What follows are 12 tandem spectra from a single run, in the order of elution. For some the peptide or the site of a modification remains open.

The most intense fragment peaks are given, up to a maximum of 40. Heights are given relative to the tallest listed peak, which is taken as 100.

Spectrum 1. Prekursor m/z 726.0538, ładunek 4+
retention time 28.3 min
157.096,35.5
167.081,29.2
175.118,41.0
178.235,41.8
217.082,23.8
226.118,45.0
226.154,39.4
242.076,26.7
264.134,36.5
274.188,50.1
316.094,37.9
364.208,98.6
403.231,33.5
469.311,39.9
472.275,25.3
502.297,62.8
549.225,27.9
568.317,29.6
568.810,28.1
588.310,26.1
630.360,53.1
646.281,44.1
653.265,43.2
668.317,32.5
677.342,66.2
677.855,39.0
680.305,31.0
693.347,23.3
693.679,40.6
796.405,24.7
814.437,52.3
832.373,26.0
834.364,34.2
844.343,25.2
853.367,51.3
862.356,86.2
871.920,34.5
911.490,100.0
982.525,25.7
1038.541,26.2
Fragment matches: {"y1+ +R": 175.118, "y2+ +V": 274.188, "y3+ +E": 403.231, "y4+ +V": 502.297, "y5+ +Q": 630.360, "y6++ +P": 364.208, "y7+ +S": 814.437, "y8+ +P": 911.490, "y9+ +A": 982.525, "b6+": 646.281, "b8+ +SE": 862.356, "b8-H2O+": 844.343, "a8+": 834.364, "internal ES": 217.082, "internal PQ": 226.118}
Plausible peptides: {"SRDESASETST(ph)PSEHS(ph)AAPSPQVEVR": 0.15, "SRDESASETS(ph)T(ph)PSEHSAAPSPQVEVR": 0.15, "SRDESASETST(ph)PS(ph)EHSAAPSPQVEVR": 0.15, "SRDESASETS(ph)TPSEHS(ph)AAPSPQVEVR": 0.05}
Observed mass: 2900.186 Da

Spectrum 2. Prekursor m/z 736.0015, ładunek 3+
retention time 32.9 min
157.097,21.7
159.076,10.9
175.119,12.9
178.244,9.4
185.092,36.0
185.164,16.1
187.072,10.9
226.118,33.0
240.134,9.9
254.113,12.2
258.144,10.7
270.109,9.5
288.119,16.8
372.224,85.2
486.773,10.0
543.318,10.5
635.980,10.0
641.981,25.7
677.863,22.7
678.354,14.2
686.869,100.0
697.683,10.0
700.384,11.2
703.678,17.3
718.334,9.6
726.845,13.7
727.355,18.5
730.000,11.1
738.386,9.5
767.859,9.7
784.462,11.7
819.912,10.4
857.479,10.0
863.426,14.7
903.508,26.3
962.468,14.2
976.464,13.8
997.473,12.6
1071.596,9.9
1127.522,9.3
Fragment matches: {"y3+ +PQK": 372.224, "y7+": 857.479, "y9+ +TL": 1071.596, "y14++": 819.912, "y15++ +S": 863.426, "b2+ +SP": 185.092, "y2-NH3+": 258.144, "y17-H3PO4++": 962.468, "b3-H3PO4+": 254.113, "a2+": 157.097, "p-H2O+++": 730.000, "internal ESA-H2O": 270.109, "internal ESA": 288.119}
Plausible peptides: {"SPS(ph)ESAEETHTLEEKVPQK": 0.80, "SPSES(ph)AEETHTLEEKVPQK": 0.05}
Observed mass: 2204.983 Da

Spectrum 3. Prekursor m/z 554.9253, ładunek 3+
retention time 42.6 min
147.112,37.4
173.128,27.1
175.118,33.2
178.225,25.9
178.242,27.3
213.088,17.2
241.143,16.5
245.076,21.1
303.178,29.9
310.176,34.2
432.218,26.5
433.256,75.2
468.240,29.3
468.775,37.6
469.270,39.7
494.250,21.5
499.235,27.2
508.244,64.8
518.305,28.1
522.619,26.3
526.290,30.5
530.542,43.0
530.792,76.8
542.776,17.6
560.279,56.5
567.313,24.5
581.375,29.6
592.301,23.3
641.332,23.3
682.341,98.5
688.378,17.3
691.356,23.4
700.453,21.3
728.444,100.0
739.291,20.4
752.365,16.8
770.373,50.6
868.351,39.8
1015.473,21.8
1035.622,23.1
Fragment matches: {"y1+ +K": 147.112, "y2+ +Y": 310.176, "y4+ +GT": 468.240, "y5+ +V": 567.313, "y6+ +D": 682.341, "b6+": 739.291, "b7+ +E": 868.351, "b5-H3PO4+": 526.290, "b6-H3PO4+": 641.332, "b7-H3PO4+": 770.373}
Plausible peptides: {"KS(ph)QSIDEIDVGTYK": 0.50, "KSQS(ph)IDEIDVGTYK": 0.45}
Observed mass: 1661.754 Da

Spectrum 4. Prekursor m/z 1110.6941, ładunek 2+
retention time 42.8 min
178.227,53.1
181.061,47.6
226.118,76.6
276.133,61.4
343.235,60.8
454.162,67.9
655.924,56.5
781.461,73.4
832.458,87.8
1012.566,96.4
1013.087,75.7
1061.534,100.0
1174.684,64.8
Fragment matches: {"y11+": 1174.684, "b3+ +LKT": 343.235}
Plausible peptides: {"LKTLIVKHLTLANSLSIISR": 0.60}
Observed mass: 2219.374 Da

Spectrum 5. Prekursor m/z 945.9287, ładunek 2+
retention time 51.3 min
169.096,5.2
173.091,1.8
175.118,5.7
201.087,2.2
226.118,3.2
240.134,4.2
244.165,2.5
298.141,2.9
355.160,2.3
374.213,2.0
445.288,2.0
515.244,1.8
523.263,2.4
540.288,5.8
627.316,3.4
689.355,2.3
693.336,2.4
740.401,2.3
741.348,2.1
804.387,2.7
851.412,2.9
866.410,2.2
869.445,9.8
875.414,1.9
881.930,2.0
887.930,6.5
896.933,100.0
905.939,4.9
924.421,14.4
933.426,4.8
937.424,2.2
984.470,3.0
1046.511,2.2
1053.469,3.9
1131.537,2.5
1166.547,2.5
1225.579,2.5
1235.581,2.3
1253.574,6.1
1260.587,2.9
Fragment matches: {"y1+ +R": 175.118, "y3+ +AQ": 374.213, "b8+": 924.421, "b9+ +E": 1053.469, "b10+ +L": 1166.547, "b11+ +S": 1253.574, "y5-H3PO4+": 540.288, "y6-H3PO4+": 627.316, "y7-H3PO4+": 740.401, "y8-H3PO4+": 869.445, "y9-H3PO4+": 984.470, "y10-H3PO4+": 1131.537, "y11-H3PO4+": 1260.587, "b11-H2O+": 1235.581, "a11+": 1225.579, "p-H3PO4++": 896.933}
Plausible peptides: {"AFTGREFDELSPS(ph)AQR": 0.85, "AFTGREFDELS(ph)PSAQR": 0.05}
Precursor mass error: +6.3 ppm
Bonds covered: 6 of 15
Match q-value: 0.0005
Observed mass: 1889.843 Da

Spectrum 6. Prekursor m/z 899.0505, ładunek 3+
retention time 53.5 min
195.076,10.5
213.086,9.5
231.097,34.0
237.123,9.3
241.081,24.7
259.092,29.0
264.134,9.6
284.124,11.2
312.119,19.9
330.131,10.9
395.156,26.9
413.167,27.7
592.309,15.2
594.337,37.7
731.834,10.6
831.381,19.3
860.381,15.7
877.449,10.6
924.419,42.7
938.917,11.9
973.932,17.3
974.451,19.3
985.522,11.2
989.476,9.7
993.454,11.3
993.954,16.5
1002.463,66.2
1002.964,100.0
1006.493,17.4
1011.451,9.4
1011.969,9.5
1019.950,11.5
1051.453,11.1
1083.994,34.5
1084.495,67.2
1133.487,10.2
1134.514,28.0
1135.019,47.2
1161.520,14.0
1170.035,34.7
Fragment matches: {"y6+": 592.309, "y8+ +ER": 877.449, "y9+ +E": 1006.493, "y18++": 1051.453, "b2+ +EE": 259.092, "b3+ +A": 330.131, "y9-NH3+": 989.476, "y15-H3PO4++": 831.381, "y16-H3PO4++": 924.419, "y18-H3PO4++": 1002.463, "y19-H3PO4++": 1083.994, "y20-H3PO4++": 1134.514, "y21-H3PO4++": 1170.035, "b2-H2O+": 241.081, "b3-H2O+": 312.119, "b4-H2O+": 413.167, "a2+": 231.097, "y18-H3PO4++ isotope": 1002.964, "y19-H3PO4++ isotope": 1084.495, "y20-H3PO4++ isotope": 1135.019}
Plausible peptides: {"EEATYGVWAERDS(ph)DEERPSFGGK": 0.90}
Precursor mass error: +2.3 ppm
Bonds covered: 6 of 22
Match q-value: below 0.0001
Observed mass: 2694.130 Da

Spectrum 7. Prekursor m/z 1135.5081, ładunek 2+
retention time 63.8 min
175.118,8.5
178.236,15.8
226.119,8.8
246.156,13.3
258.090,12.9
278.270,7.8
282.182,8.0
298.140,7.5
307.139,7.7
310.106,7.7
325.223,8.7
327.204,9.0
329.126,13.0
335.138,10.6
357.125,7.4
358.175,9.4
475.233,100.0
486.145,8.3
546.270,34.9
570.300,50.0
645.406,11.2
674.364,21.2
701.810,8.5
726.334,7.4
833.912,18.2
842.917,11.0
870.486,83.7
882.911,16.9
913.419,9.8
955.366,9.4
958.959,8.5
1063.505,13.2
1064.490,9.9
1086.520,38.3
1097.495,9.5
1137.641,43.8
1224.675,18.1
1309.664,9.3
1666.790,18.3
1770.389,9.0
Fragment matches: {"y4+": 475.233, "y5+ +A": 546.270, "y6+ +K": 674.364, "y8+ +PV": 870.486, "y11+ +PGL": 1137.641, "y12+ +S": 1224.675, "y18-NH3++": 913.419, "p-H3PO4++": 1086.520, "internal PC(cam)": 258.090, "internal PVK": 325.223, "internal APC(cam)": 329.126}
Plausible peptides: {"FS(ph)IGSDEDDSPGLPVKAPC(cam)AK": 0.55, "FSIGS(ph)DEDDSPGLPVKAPC(cam)AK": 0.30}
Observed mass: 2269.002 Da

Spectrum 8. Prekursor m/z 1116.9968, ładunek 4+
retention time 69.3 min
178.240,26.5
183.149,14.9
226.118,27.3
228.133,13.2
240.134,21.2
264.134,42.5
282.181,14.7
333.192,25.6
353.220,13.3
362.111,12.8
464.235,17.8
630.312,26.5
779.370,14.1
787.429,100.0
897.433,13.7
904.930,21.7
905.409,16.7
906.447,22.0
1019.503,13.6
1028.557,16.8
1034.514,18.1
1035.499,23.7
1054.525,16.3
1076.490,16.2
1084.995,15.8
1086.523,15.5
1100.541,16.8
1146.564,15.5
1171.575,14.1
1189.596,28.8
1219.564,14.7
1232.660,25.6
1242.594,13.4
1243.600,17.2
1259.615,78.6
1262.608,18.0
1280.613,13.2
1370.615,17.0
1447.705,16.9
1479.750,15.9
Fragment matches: {"y2+ +WK": 333.192, "y3+ +M": 464.235, "y7+": 906.447, "y8+ +Q": 1034.514, "y10+ +PQ": 1259.615, "y10++": 630.312, "y10-NH3+": 1242.594, "b7-H3PO4+": 787.429, "y10-NH3+ isotope": 1243.600}
Plausible peptides: {"LKYGT(ph)ELNQGDMKPPSYDSDEGNETEVQPQQNSQLMWK": 0.35, "LKYGTELNQGDMKPPS(ph)YDSDEGNETEVQPQQNSQLMWK": 0.10, "LKYGTELNQGDMKPPSYDS(ph)DEGNETEVQPQQNSQLMWK": 0.10}
Observed mass: 4463.958 Da

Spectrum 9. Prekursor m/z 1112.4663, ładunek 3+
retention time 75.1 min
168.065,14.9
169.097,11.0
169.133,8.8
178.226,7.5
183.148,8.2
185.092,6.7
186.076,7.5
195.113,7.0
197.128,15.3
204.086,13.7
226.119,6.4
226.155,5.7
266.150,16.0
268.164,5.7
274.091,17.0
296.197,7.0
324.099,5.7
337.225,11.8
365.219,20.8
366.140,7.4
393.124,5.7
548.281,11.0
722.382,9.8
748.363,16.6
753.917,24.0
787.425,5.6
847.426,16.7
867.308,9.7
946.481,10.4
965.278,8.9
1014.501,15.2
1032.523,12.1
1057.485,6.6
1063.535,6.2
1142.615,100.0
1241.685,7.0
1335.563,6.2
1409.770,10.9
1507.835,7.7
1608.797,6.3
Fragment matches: {"y5+": 548.281, "y7+ +AE": 748.363, "y8+ +V": 847.426, "y9+ +V": 946.481, "y11+ +PV": 1142.615, "y12+ +V": 1241.685, "y14+ +PA": 1409.770, "y15++ +P": 753.917, "b2+ +C(cam)Y": 324.099, "b3-H3PO4+": 393.124, "internal PA": 169.097, "internal VP-CO": 169.133, "internal PP": 195.113, "internal VP": 197.128, "internal PPA": 266.150, "internal PAV": 268.164, "internal VPV": 296.197, "internal PPAV": 365.219}
Plausible peptides: {"C(cam)YS(ph)VQEPS(ph)EDSEEEPPAVPVVVAESQSAR": 0.40, "C(cam)YS(ph)VQEPSEDS(ph)EEEPPAVPVVVAESQSAR": 0.35, "C(cam)YSVQEPS(ph)EDS(ph)EEEPPAVPVVVAESQSAR": 0.15}
Observed mass: 3334.377 Da

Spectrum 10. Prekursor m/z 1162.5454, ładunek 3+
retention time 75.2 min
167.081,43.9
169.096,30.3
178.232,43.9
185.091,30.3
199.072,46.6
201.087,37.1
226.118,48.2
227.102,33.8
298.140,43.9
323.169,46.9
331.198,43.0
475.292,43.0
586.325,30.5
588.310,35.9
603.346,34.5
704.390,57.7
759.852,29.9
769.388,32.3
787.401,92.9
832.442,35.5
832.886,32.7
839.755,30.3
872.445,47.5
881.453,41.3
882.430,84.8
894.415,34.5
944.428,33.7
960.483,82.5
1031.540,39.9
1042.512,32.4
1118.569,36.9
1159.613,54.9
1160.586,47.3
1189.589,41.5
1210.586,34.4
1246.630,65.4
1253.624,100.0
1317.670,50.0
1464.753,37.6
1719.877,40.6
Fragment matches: {"y4+": 475.292, "y5+ +Q": 603.346, "y6+ +T": 704.390, "y7+ +Q": 832.442, "y9+ +AQ": 1031.540, "y11+ +GA": 1159.613, "y12+ +S": 1246.630, "y13+ +A": 1317.670, "y14+ +F": 1464.753, "y17+ +PSA": 1719.877, "y24++": 1253.624, "b14++": 759.852, "y5-NH3+": 586.325, "b9-H3PO4+": 882.430}
Plausible peptides: {"TADSVS(ph)PLEPPTKDTFPSAFASGAAQQTQTQVK": 0.70, "TADS(ph)VSPLEPPTKDTFPSAFASGAAQQTQTQVK": 0.15}
Observed mass: 3484.614 Da

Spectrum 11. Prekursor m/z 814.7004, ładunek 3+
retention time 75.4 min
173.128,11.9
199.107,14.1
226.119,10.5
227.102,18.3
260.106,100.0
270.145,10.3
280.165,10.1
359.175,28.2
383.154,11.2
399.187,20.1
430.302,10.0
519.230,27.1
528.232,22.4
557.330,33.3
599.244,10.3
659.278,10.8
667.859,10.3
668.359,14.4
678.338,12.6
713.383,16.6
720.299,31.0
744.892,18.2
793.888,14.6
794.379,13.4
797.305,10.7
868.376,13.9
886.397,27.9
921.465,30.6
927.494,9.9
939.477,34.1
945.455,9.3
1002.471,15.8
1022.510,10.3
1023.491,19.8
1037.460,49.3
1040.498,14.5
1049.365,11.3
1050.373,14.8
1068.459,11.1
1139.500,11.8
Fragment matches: {"y5+": 557.330, "y9+": 1037.460, "y9++": 519.230, "b2+ +MQ": 260.106, "b3+ +V": 359.175, "b8+": 886.397, "y7-H3PO4+": 713.383, "y9-H3PO4+": 939.477, "y15-H3PO4++": 794.379, "internal PT": 199.107, "internal PE": 227.102, "internal PTA": 270.145, "internal PTAE": 399.187, "internal PTAEE": 528.232}
Plausible peptides: {"MQVPTAEEMSSLTPESS(ph)PELAK": 0.70, "MQVPTAEEMSSLTPES(ph)SPELAK": 0.20}
Observed mass: 2441.079 Da

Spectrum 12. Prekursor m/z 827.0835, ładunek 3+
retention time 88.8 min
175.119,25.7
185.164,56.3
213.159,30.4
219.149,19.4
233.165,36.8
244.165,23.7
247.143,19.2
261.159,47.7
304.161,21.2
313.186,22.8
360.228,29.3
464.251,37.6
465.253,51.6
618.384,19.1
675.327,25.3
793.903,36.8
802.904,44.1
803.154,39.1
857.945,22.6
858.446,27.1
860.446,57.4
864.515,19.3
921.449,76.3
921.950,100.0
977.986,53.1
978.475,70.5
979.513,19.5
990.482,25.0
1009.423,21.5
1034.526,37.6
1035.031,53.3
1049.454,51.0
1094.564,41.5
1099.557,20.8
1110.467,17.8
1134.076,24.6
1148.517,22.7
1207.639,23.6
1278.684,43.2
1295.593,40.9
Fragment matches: {"y5+": 618.384, "y7+ +FV": 864.515, "y9+ +DD": 1094.564, "y10+ +L": 1207.639, "y11+ +A": 1278.684, "b2+ +LV": 213.159, "b9-H3PO4+": 990.482, "a2+": 185.164}
Plausible peptides: {"LVSS(ph)ESKNYIALDDFVELTKK": 0.35, "LVS(ph)SESKNYIALDDFVELTKK": 0.25, "LVSSES(ph)KNYIALDDFVELTKK": 0.25}
Observed mass: 2478.229 Da

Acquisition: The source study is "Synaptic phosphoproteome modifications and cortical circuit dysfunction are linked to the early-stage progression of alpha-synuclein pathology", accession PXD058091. The origin of the sample is Mus musculus. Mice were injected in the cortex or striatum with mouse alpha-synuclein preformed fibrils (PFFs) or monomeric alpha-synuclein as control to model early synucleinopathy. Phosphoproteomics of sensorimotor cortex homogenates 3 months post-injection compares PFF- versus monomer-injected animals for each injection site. Recorded for this sample: strain: C57; material: sensorimotor cortex homogenate; treatment: alpha-synuclein preformed fibrils; time: 3 months post-injection; extract: phosphopeptide enrichment (PolyMAC). Enzyme used for proteolysis: trypsin. Fragmentation: HCD; instrument: Orbitrap Fusion Lumos.